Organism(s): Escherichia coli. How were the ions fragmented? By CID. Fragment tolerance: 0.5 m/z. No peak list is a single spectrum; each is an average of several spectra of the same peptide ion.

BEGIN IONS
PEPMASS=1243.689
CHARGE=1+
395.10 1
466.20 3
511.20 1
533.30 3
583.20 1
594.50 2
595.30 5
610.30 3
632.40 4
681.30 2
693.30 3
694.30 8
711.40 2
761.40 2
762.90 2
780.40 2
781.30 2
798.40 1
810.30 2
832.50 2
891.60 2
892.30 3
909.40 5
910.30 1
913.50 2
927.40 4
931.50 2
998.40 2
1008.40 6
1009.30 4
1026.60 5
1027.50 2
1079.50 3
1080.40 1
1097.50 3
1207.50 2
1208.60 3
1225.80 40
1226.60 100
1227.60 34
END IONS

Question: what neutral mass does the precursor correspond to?
1242.682 Da; that is (m/z − 1.00728) times 1.

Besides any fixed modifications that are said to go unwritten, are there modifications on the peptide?
No, none to report.

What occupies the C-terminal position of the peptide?
K, that is, lysine.

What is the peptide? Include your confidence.
QAIVAEVSEVAK [99%]

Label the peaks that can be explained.
| m/z | ion |
|---|---|
| 632.40 | y6 |
| 693.30 | b7-H2O |
| 694.30 | b7-NH3 |
| 832.50 | y8 |
| 909.40 | b9-H2O |
| 910.30 | b9-H2O isotope |
| 1079.50 | b11-H2O |
| 1080.40 | b11-H2O isotope |
| 1225.80 | parent-H2O |
| 1226.60 | parent-NH3 |